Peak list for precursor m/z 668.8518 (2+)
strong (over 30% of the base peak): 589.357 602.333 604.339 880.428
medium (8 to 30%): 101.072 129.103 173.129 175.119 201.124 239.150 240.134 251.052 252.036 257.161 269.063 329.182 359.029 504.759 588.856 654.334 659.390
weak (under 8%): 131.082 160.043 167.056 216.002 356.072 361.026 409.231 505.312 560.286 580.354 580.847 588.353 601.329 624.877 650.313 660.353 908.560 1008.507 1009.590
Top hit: TVQKPEPSSHAR
P(correct): 90%
Mods: none
Formula: C56H93N19O19
Matched intensity: 25%
Precursor neutral mass: 1335.689 Da
Order not shown by the fragments: T1-V2, P5-E6, P7-A11
Annotated peaks: y8 880.428; y1 175.119; a2 173.129; Imm-Q 101.072; y6 654.334; b2 201.124; b3 329.182; y9++ 504.759; y10-NH3++ 560.286

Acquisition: The sample is from Ectocarpus siliculosus. The study surveys histone post-translational modifications in the brown alga Ectocarpus by mass spectrometry of gel-purified histones. It combines this census with ChIP-seq and RNA-seq of sporophyte and gametophyte generations to relate histone marks to generation-biased gene expression. The deposited runs are identification runs. Recorded for this sample: strain: Ec32; material: histones from isolated nuclei; extract: acid-extracted histones, SDS-PAGE gel band, protease digest. Enzymatic digestion was performed using trypsin. Spectra from Q Exactive HF-X, fragmentation method HCD.